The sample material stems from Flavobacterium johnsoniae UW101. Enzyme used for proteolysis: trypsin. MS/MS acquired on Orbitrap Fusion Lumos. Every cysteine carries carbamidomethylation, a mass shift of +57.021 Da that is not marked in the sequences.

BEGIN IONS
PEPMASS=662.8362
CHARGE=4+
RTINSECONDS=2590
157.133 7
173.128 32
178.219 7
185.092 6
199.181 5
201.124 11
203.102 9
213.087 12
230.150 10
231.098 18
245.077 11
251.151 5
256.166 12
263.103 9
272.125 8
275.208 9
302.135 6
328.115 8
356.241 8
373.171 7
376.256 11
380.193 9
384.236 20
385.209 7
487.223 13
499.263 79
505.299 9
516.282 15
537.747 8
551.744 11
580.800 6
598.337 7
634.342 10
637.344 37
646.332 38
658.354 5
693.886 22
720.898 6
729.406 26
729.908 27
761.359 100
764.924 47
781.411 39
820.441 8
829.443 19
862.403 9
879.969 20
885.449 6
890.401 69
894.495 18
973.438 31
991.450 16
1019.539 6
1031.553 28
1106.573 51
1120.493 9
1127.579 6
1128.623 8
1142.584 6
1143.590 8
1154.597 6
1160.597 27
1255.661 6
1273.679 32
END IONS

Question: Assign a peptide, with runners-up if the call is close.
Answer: RNIDFDETEAAILEHIFEETKK - 0.99

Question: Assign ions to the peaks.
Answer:
275.208,y2 +KK
376.256,y3 +T
505.299,y4 +E
634.342,y5 +E
781.411,y6 +F
894.495,y7 +I
1031.553,y8 +H
516.282,y8^2
1160.597,y9 +E
580.800,y9^2
1273.679,y10 +L
637.344,y10^2
693.886,y11^2 +I
729.406,y12^2 +A
764.924,y13^2 +A
829.443,y14^2 +E
879.969,y15^2 +T
384.236,b3 +RNI
499.263,b4 +D
646.332,b5 +F
761.359,b6 +D
890.401,b7 +E
991.450,b8 +T
1120.493,b9 +E
1142.584,y9-18
1255.661,y10-18
720.898,y12-17^2
820.441,y14-18^2
973.438,b8-18
487.223,b8-18^2
551.744,b9-18^2
356.241,a3
862.403,a7
203.102,int. ET-28
213.087,int. ET-18
230.150,int. TK
231.098,int. ET
245.077,int. DE
251.151,int. HI
256.166,int. AAI
263.103,int. DF
272.125,int. EAA
302.135,int. TEA
373.171,int. TEAA
380.193,int. LEH
385.209,int. EAAI
729.908,y12^2+i
1143.590,y9-18+i

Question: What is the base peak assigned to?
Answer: The peak at m/z 761.359 is b6: the first 6 residues (RNIDFD), charge 1+.

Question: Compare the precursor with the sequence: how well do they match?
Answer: m/z (calc) = 662.8355; error = +1.0 ppm.